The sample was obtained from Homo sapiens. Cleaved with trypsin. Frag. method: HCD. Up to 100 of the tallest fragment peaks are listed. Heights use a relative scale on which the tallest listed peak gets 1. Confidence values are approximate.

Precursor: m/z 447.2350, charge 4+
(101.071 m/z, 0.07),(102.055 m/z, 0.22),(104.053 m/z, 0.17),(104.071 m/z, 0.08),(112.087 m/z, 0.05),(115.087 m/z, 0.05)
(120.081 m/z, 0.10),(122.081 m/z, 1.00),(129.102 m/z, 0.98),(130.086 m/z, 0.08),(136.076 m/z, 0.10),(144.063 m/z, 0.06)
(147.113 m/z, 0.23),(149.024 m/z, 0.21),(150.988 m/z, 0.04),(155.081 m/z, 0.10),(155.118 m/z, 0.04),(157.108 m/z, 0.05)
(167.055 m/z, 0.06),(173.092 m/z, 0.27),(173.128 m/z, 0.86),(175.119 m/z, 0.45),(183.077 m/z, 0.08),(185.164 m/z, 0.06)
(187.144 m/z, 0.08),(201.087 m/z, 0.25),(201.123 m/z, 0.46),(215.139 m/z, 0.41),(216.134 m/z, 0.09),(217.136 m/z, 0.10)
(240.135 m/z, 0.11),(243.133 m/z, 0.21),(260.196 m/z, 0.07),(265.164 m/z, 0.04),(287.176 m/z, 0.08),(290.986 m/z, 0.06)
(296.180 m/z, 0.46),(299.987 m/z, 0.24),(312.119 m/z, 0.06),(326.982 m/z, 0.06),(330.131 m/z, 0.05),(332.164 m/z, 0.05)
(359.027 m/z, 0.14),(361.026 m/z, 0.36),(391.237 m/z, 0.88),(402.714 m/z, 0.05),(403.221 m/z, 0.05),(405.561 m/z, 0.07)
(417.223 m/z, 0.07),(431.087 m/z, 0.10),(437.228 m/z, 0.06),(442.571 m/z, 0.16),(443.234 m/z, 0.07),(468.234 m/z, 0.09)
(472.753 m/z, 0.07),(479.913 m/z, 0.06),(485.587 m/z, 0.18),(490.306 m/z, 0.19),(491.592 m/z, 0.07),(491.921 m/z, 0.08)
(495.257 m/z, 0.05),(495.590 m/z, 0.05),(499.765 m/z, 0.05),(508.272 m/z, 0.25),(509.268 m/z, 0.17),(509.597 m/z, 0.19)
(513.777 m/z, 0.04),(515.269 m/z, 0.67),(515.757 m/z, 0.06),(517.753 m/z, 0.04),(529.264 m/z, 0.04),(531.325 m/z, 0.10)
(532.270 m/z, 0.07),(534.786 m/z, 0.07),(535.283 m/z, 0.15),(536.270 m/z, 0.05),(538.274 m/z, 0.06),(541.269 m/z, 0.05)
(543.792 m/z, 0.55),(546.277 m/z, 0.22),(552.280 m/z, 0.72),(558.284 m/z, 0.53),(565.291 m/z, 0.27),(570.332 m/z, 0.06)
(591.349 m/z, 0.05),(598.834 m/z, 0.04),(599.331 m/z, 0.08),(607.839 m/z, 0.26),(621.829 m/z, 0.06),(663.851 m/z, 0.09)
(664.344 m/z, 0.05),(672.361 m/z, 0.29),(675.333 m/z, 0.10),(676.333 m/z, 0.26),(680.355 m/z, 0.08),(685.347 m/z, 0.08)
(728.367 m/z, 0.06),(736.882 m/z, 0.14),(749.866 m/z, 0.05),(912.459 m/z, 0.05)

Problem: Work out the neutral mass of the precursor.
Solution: Subtract 1.00728 from the m/z and multiply the result by 4: 1784.911 Da.

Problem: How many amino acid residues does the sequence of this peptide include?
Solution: It contains 15 residues.

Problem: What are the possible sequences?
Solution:
- IEAEEKAAAQERERR (prob. 0.99)

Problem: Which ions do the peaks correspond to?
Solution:
101.071	imm(Q)
102.055	imm(E)
112.087	imm(R-NH3)
157.108	y1-H2O
175.119	y1
215.139	a2
243.133	b2
312.119	internal-EAE-H2O
330.131	internal-EAE
405.561	y10 3+
443.234	y3-NH3
472.753	y7 2+
491.592	y12 3+
499.765	y8-NH3 2+
508.272	y8 2+
515.269	y13 3+
534.786	y9-H2O 2+
535.283	y9-NH3 2+
543.792	y9 2+
558.284	y14 3+
598.834	y10-H2O 2+
607.839	y10 2+
663.851	y11-NH3 2+
672.361	y11 2+
736.882	y12 2+

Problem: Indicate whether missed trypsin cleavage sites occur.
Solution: 3 skipped, after K6, R12 and R14.

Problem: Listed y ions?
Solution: y1, y7, y8, y9, y10, y11, y12, y13 and y14.